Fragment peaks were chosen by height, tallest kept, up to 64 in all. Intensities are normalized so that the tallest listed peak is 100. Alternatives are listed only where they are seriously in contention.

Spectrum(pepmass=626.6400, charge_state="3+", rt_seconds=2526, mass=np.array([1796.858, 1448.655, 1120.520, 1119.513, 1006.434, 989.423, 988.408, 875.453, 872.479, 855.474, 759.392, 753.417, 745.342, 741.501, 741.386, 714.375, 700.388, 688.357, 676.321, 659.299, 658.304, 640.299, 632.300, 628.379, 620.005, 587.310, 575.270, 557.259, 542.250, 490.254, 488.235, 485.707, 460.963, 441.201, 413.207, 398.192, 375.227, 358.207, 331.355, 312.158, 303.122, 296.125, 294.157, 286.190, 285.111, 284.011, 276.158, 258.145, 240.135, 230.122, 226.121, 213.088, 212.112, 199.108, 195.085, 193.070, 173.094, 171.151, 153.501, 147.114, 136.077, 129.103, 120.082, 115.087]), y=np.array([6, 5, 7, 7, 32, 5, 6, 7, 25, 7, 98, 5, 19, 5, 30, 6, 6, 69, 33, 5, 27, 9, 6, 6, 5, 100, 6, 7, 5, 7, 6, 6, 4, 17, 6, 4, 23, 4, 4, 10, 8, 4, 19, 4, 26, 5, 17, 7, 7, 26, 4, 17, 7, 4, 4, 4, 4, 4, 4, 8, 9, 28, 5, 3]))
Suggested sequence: (+42.01)-KKEETSTC(+57.02)IATPDVEK
Match confidence: 90%
Modifications: acetylation on the N-terminus and carbamidomethylation on C8
Elemental formula: C78H132N20O31S
Calculated monoisotopic mass: 1876.9088 Da
Mass error: -5.7 ppm
Intensity explained: 57%
Cleavages seen: 8 of 15
Peaks accounted for: y5 = 587.310, y7 = 759.392, y6 = 688.357, y7-H2O = 741.386, y1-H2O = 129.103, y8 = 872.479, y3 = 375.227, y5++ = 294.157, internal PDVE = 441.201, y2 = 276.158, internal PD = 213.088, internal PDV = 312.158, y1 = 147.114, y4 = 490.254, y2-H2O = 258.145, internal TPDV = 413.207, b8-NH3 = 989.423, internal TP = 199.108, internal AT = 173.094

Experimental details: Organism(s): Homo sapiens. Method used for fragmentation: HCD.